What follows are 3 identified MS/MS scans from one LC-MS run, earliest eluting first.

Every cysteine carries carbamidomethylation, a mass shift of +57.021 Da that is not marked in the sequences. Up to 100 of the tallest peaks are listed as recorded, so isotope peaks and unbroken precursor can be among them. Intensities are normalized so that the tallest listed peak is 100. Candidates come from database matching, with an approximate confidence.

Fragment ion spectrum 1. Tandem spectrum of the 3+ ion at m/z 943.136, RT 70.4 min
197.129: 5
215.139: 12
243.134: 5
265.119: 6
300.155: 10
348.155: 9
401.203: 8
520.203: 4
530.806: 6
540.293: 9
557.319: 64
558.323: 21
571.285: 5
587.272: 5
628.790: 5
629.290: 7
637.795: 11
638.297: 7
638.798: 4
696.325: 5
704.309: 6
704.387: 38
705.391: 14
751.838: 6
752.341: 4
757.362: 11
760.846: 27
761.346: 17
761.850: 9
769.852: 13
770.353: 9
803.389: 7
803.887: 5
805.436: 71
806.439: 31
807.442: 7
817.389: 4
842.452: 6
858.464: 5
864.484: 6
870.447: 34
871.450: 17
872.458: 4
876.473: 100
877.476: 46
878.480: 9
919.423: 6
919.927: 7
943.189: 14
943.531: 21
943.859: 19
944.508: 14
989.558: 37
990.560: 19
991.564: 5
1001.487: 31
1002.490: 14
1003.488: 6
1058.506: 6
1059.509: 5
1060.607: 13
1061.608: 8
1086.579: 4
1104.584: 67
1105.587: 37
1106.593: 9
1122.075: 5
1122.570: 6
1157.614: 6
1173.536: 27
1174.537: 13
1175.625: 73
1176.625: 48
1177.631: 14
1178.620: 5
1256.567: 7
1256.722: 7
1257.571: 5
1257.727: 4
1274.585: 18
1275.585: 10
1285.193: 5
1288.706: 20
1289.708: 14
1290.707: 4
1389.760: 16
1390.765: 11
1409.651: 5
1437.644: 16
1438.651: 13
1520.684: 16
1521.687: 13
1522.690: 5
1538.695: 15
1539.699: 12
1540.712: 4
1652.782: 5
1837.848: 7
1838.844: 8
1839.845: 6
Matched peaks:
557.319 y4
704.387 y5 +F
805.436 y6 +T
876.473 y7 +A
989.558 y8 +I
1104.584 y9 +D
1175.625 y10 +A
1288.706 y11 +I
1389.760 y12 +T
243.134 b2 +LE
300.155 b3 +G
571.285 b5 +RD
757.362 b6 +W
870.447 b7 +I
1001.487 b8 +M
1058.506 b9 +G
1173.536 b10 +D
587.272 b10++
1274.585 b11 +T
637.795 b11++
1437.644 b12 +Y
1538.695 b13 +T
769.852 b13++
1837.848 b16 +IAD
919.423 b16++
540.293 y4-NH3
858.464 y7-H2O
1086.579 y9-H2O
1157.614 y10-H2O
1256.567 b11-H2O
628.790 b11-H2O++
1520.684 b13-H2O
760.846 b13-H2O++
817.389 b14-H2O++
215.139 a2
842.452 a7
1409.651 a12
265.119 int TY
401.203 int TIAD
558.323 y4 isotope
629.290 b11-H2O++ isotope
638.297 b11++ isotope
638.798 b11++ 2nd isotope
705.391 y5 isotope
761.346 b13-H2O++ isotope
761.850 b13-H2O++ 2nd isotope
770.353 b13++ isotope
806.439 y6 isotope
807.442 y6 2nd isotope
871.450 b7 isotope
872.458 b7 2nd isotope
877.476 y7 isotope
878.480 y7 2nd isotope
919.927 b16++ isotope
990.560 y8 isotope
991.564 y8 2nd isotope
1002.490 b8 isotope
1003.488 b8 2nd isotope
1059.509 b9 isotope
1105.587 y9 isotope
1106.593 y9 2nd isotope
1174.537 b10 isotope
1176.625 y10 isotope
1177.631 y10 2nd isotope
1257.571 b11-H2O isotope
1275.585 b11 isotope
1289.708 y11 isotope
1290.707 y11 2nd isotope
1390.765 y12 isotope
1438.651 b12 isotope
1521.687 b13-H2O isotope
1522.690 b13-H2O 2nd isotope
1539.699 b13 isotope
1540.712 b13 2nd isotope
1838.844 b16 isotope
1839.845 b16 2nd isotope
Matches: {"LEGRDWIMGDTYTIADIATFPWVR with an M+1 precursor": 0.99}
Cleavages seen: 18 of 23
Protein's organism: Cupriavidus necator

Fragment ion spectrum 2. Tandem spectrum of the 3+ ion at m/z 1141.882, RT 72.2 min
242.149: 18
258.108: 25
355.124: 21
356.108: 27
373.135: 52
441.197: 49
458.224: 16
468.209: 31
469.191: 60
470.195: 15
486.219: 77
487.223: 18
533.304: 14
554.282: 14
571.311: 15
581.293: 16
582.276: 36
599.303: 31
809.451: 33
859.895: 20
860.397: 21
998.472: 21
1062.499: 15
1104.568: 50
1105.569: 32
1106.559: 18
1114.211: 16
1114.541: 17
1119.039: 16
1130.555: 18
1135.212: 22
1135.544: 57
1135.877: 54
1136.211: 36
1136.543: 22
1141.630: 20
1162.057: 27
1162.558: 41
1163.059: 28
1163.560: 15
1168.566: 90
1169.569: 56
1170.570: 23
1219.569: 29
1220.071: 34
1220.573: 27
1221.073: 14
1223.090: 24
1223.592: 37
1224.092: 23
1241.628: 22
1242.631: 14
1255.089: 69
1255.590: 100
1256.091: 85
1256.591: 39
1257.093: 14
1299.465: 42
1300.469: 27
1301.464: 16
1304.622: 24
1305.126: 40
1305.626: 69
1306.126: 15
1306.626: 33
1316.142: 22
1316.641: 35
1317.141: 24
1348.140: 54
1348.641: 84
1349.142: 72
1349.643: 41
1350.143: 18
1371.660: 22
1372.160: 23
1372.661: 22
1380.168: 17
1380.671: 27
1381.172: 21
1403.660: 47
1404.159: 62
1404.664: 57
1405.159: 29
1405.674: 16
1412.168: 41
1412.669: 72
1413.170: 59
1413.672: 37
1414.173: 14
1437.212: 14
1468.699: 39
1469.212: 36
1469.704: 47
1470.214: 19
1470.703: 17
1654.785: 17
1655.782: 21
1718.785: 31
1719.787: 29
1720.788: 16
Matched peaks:
533.304 y5
809.451 y7 +YI
1168.566 y10 +PM[Oxidation]D
1468.699 y12 +YH
1718.785 y14 +SY
859.895 y14++
1162.057 y19++
1219.569 y20++ +D
1255.089 y21++ +A
1304.622 y22++ +V
1348.140 y23++ +S
1412.168 y24++ +Q
258.108 b2 +QE
373.135 b3 +D
486.219 b4 +L
599.303 b5 +I
1104.568 y10-CH4SO
1241.628 y11-CH4SO
1654.785 y14-CH4SO
1223.090 y21-CH4SO++
1316.142 y23-CH4SO++
1380.168 y24-CH4SO++
1403.660 y24-NH3++
355.124 b3-H2O
356.108 b3-NH3
468.209 b4-H2O
469.191 b4-NH3
581.293 b5-H2O
582.276 b5-NH3
458.224 a4
571.311 a5
1135.212 p-H2O+++
1135.544 p-NH3+++
242.149 int IQ
470.195 b4-NH3 isotope
487.223 b4 isotope
860.397 y14++ isotope
1105.569 y10-CH4SO isotope
1135.877 p-NH3+++ isotope
1136.211 p-NH3+++ 2nd isotope
1136.543 p-NH3+++ 3rd isotope
1162.558 y19++ isotope
1163.059 y19++ 2nd isotope
1163.560 y19++ 3rd isotope
1169.569 y10 isotope
1170.570 y10 2nd isotope
1220.071 y20++ isotope
1220.573 y20++ 2nd isotope
1221.073 y20++ 3rd isotope
1223.592 y21-CH4SO++ isotope
1224.092 y21-CH4SO++ 2nd isotope
1242.631 y11-CH4SO isotope
1255.590 y21++ isotope
1256.091 y21++ 2nd isotope
1256.591 y21++ 3rd isotope
1305.126 y22++ isotope
1305.626 y22++ 2nd isotope
1306.126 y22++ 3rd isotope
1316.641 y23-CH4SO++ isotope
1317.141 y23-CH4SO++ 2nd isotope
1348.641 y23++ isotope
1349.142 y23++ 2nd isotope
1349.643 y23++ 3rd isotope
1380.671 y24-CH4SO++ isotope
1381.172 y24-CH4SO++ 2nd isotope
1404.159 y24-NH3++ isotope
1404.664 y24-NH3++ 2nd isotope
1405.159 y24-NH3++ 3rd isotope
1412.669 y24++ isotope
1413.170 y24++ 2nd isotope
1413.672 y24++ 3rd isotope
1469.704 y12 isotope
1470.703 y12 2nd isotope
1655.782 y14-CH4SO isotope
1719.787 y14 isotope
1720.788 y14 2nd isotope
Matches: {"QEDLIQSVADSLQYISYYHPM[Oxidation]DYITSLGR with an M+2 precursor": 0.99}
Cleavages seen: 14 of 28
Protein's organism: Cupriavidus necator

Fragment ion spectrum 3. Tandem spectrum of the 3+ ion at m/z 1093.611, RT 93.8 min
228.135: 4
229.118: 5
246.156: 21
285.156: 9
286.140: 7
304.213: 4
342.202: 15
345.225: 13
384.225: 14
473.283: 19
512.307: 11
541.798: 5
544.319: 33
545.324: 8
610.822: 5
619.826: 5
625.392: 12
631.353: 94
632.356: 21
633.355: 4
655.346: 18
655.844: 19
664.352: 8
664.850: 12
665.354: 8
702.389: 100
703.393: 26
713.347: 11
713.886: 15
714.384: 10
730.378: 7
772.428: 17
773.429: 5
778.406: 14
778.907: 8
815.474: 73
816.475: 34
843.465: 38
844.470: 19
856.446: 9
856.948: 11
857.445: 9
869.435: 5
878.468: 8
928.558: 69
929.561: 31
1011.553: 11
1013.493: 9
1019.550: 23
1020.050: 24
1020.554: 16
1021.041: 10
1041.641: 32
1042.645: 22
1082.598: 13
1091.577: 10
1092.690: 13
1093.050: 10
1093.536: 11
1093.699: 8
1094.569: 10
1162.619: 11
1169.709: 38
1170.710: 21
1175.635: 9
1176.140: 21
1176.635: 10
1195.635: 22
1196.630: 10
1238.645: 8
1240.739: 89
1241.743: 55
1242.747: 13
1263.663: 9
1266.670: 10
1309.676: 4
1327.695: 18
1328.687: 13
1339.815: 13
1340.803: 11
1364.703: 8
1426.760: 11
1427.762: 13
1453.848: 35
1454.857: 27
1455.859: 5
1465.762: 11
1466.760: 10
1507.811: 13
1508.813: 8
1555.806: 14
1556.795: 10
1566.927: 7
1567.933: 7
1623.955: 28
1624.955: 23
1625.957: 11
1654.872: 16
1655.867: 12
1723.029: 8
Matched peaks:
246.156 y2 +AR
345.225 y3 +V
473.283 y4 +Q
544.319 y5 +A
631.353 y6 +S
702.389 y7 +A
815.474 y8 +L
928.558 y9 +L
1041.641 y10 +L
1169.709 y11 +Q
1240.739 y12 +A
1339.815 y13 +V
1453.848 y14 +N
1566.927 y15 +L
1623.955 y16 +G
1723.029 y17 +V
342.202 b3 +LLD
512.307 b5 +LG
625.392 b6 +L
772.428 b7 +M[Oxidation]
843.465 b8 +A
1011.553 b10 +PA
1082.598 b11 +A
1327.695 b14 +SSA
1426.760 b15 +V
1555.806 b16 +E
1654.872 b17 +V
1238.645 b13-H2O
1309.676 b14-H2O
228.135 int LN
229.118 int LD
285.156 int GLN
286.140 int DLG
384.225 int VGLN
545.324 y5 isotope
632.356 y6 isotope
633.355 y6 2nd isotope
703.393 y7 isotope
773.429 b7 isotope
816.475 y8 isotope
844.470 b8 isotope
929.561 y9 isotope
1042.645 y10 isotope
1170.710 y11 isotope
1241.743 y12 isotope
1242.747 y12 2nd isotope
1427.762 b15 isotope
1454.857 y14 isotope
1455.859 y14 2nd isotope
1567.933 y15 isotope
1624.955 y16 isotope
1625.957 y16 2nd isotope
1655.867 b17 isotope
Matches: {"LLDLGLM[Oxidation]APAASSAVEVGLNVAQLLLASAQVAR with an M+1 precursor": 0.99}
Cleavages seen: 25 of 32
Protein's organism: Cupriavidus necator

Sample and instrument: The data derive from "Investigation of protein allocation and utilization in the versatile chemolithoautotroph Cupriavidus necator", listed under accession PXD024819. The specimen is from Cupriavidus necator H16. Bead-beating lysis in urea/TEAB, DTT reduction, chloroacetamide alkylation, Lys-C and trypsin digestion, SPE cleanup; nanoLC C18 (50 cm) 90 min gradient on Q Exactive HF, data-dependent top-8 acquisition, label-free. Sample details: strain: H16 (DSM 428); genome: GCA_000009285.2; material: whole cells; setting: chemostat steady state; medium: minimal medium, ammonium limitation (fructose carbon source); dilution rate: 0.20 per hour. Proteins were digested with trypsin. The fragmentation method was HCD, and the measurements were made on Q Exactive HF.